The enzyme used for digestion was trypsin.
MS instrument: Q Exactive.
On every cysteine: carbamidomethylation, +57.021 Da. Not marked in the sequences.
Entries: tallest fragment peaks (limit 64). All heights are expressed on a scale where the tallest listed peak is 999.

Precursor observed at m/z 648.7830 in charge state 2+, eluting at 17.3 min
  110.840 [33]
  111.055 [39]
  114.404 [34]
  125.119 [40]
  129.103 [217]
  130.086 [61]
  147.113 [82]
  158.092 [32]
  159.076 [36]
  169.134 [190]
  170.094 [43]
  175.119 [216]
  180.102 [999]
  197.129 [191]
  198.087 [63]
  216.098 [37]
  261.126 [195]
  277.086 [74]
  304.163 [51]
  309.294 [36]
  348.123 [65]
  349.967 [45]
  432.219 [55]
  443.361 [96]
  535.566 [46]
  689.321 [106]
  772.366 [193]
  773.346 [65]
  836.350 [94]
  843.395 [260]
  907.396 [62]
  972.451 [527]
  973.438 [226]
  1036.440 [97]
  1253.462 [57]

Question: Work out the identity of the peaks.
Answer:
* 158.092 = y1-NH3+
* 175.119 = y1+
* 197.129 = b2-CH4SO+
* 261.126 = b2+
* 304.163 = y2+
* 432.219 = y3+
* 689.321 = y5+
* 836.350 = y6+
* 843.395 = y7-CH4SO+
* 907.396 = y7+
* 1036.440 = y8+

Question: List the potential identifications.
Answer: LM(+15.99)EAM(+15.99)QEQER
ID confidence: confident, 99%

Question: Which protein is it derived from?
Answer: HAMP domain protein (TPHV1_160058, A0A0B7GUN7, Treponema phagedenis), residues 365 to 374.

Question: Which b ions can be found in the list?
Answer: b2.

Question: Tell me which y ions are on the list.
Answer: y1, y2, y3, y5, y6, y7 and y8.

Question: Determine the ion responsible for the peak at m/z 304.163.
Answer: Identity of m/z 304.163: y2+ - the last 2 residues (ER), charge 1+.